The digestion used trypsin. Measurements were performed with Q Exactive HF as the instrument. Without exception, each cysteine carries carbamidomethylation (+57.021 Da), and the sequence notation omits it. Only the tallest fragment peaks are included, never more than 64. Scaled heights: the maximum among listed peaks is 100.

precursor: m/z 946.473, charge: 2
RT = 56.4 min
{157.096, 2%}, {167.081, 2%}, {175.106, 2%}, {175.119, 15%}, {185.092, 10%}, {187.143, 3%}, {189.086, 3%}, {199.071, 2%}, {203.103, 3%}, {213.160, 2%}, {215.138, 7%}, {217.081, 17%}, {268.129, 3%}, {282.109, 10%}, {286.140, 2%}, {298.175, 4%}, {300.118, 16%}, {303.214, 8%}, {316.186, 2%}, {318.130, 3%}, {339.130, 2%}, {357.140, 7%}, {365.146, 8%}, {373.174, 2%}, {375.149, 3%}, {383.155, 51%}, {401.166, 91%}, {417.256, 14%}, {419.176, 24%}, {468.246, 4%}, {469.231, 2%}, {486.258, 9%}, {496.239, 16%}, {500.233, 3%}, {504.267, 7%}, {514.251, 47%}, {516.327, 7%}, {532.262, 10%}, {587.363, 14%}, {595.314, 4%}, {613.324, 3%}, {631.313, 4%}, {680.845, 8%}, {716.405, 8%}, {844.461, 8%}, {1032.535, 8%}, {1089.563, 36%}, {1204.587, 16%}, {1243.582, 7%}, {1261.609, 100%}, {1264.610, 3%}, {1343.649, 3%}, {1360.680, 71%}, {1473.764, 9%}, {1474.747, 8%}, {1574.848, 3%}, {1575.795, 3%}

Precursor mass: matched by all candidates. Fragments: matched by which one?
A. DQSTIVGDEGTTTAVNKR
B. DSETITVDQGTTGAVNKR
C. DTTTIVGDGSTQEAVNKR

C (DTTTIVGDGSTQEAVNKR).

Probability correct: 0.99
What each peak is: internal-VG at 157.096 | internal-TT-CO at 175.106 | y1 at 175.119 | internal-TT-H2O at 185.092 | internal-TI-CO at 187.143 | a2 at 189.086 | b2-H2O at 199.071 | internal-TT at 203.103 | internal-IV at 213.160 | internal-TI at 215.138 | b2 at 217.081 | internal-TTI-H2O at 298.175 | b3-H2O at 300.118 | y2 at 303.214 | internal-TTI at 316.186 | b3 at 318.130 | b4-H2O at 401.166 | y3 at 417.256 | b4 at 419.176 | a5 at 504.267 | b5-H2O at 514.251 | y4 at 516.327 | b5 at 532.262 | y5 at 587.363 | b6-H2O at 613.324 | y12 2+ at 631.313 | y13 2+ at 680.845 | y6 at 716.405 | y7 at 844.461 | y9 at 1032.535 | y10 at 1089.563 | y11 at 1204.587 | y12 at 1261.609 | y13-NH3 at 1343.649 | y13 at 1360.680 | y14 at 1473.764